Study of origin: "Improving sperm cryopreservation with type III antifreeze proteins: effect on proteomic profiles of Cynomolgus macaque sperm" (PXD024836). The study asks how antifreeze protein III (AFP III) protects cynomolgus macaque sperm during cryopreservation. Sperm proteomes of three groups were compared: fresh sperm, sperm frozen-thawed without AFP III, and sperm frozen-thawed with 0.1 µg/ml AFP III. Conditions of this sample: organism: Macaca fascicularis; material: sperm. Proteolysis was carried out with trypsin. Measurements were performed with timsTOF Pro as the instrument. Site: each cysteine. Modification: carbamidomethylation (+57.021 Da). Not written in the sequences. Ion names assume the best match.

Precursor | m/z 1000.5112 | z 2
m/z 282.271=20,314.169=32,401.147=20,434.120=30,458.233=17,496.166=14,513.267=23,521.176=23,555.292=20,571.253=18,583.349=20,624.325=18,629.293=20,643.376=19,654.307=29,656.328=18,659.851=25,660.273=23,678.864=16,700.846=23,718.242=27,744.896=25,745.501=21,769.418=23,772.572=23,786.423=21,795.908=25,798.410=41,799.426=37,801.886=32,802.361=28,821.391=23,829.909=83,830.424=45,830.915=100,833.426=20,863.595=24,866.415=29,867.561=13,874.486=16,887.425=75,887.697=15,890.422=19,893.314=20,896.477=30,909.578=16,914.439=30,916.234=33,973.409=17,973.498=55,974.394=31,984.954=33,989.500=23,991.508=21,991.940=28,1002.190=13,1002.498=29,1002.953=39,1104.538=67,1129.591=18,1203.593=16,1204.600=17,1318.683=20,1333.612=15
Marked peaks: 643.376 y6, 973.498 y9, 1104.538 y10, 1203.593 y11, 829.909 y16 2+, 887.425 y17 2+, 896.477 b9, 821.391 y16-NH3 2+, 991.508 precursor-H2O 2+, 1204.600 y11 M+1
Call: LLDPMGGIVMTNDGNAILR (fairly confident)
Elemental formula: C85H146N24O27S2 | Calculated mass: 1999.0231 Da | Precursor error: -7.6 ppm | Backbone bonds with an ion: 6 of 18 | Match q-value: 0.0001 | Specificity: one end was not made by the enzyme | Order not shown by the fragments: P4-I8, T11-D13, G14-R19